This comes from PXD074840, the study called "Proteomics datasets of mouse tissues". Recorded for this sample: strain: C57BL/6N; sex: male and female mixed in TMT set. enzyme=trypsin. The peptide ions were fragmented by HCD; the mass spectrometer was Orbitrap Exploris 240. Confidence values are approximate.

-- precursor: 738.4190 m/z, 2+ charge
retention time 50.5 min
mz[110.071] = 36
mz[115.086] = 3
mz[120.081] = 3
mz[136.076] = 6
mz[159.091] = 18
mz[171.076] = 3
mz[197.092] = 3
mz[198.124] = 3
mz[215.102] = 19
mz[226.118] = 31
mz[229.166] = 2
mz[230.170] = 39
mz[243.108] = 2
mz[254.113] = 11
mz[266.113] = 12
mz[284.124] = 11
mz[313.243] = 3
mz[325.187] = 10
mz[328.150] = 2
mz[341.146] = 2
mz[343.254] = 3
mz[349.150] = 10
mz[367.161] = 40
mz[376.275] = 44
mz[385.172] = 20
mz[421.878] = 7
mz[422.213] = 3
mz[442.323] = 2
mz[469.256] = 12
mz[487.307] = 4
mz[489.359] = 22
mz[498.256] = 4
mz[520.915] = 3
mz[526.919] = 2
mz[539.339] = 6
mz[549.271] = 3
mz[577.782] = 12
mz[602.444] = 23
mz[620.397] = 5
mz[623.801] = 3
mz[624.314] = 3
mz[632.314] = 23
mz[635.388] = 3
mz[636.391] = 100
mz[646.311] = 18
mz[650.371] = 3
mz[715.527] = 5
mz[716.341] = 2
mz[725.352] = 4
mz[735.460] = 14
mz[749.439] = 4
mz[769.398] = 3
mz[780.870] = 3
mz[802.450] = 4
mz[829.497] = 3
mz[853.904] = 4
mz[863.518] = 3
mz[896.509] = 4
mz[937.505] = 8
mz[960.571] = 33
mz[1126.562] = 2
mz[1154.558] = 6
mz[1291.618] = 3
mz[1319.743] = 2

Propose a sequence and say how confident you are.
(ac)-ATSTLPQVPYK(tmt) (0.99)

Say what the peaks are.
mz,ion
376.275,y1
539.339,y2
636.391,y3
735.460,y4
863.518,y5
960.571,y6
215.102,b2
937.505,b9
197.092,b2-H2O
284.124,b3-H2O
385.172,b4-H2O
498.256,b5-H2O
325.187,int PQV
136.076,imm. Y
230.170,whole tag

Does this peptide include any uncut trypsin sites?
No missed cleavages.

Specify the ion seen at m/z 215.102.
The ion b2 accounts for m/z 215.102: the first 2 residues (AT), charge 1+.

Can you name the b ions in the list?
b2 and b9.